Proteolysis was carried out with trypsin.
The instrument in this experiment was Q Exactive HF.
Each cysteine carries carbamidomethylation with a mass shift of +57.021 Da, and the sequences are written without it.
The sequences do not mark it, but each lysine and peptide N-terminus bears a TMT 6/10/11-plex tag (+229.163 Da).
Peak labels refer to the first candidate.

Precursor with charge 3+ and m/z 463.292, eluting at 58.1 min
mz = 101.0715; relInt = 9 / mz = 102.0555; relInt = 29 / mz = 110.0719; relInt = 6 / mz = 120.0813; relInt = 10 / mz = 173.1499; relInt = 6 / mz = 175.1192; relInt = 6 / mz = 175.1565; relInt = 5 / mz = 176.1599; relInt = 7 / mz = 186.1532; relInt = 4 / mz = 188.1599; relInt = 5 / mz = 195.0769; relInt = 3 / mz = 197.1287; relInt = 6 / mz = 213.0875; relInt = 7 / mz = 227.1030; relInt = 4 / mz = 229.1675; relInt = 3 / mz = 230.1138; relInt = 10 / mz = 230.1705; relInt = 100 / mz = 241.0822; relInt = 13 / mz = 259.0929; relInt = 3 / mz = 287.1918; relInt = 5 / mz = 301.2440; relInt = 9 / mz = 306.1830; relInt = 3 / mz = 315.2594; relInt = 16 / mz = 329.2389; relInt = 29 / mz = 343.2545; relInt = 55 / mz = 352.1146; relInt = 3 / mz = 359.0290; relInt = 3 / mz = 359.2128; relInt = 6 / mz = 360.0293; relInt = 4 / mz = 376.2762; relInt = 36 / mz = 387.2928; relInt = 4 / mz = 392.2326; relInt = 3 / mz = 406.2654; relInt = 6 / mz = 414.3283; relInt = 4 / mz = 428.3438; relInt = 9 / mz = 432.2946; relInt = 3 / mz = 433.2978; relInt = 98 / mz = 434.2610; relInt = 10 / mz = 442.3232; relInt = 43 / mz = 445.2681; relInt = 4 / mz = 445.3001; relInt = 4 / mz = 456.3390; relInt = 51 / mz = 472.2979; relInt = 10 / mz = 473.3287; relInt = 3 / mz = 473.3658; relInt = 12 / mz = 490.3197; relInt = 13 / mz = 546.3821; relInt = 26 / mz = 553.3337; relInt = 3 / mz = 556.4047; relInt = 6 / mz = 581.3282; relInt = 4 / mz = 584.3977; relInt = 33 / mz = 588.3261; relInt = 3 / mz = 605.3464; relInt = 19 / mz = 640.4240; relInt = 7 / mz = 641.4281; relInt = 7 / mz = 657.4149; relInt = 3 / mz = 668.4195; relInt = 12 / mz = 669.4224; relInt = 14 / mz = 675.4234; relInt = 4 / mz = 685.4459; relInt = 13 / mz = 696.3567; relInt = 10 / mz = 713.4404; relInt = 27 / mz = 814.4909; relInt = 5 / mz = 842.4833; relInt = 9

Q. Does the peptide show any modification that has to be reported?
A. No, none to report.

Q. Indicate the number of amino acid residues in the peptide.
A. The peptide has 8 residues.

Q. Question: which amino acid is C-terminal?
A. The residue is lysine (K).

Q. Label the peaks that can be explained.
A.
m/z 230.17: tag ion
m/z 433.30: y2
m/z 343.25: b1
m/z 456.34: b2
m/z 376.28: y1
m/z 584.40: b3
m/z 102.06: imm(E)
m/z 713.44: b4
m/z 546.38: y3
m/z 315.26: a1
m/z 241.08: internal-EE-H2O
m/z 685.45: a4
m/z 428.34: a2
m/z 842.48: b5
m/z 101.07: imm(Q)
m/z 556.40: a3
m/z 814.49: a5
m/z 675.42: y4
m/z 657.41: y4-H2O
m/z 259.09: internal-EE

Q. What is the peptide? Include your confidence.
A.
* LIQEELGK [99%]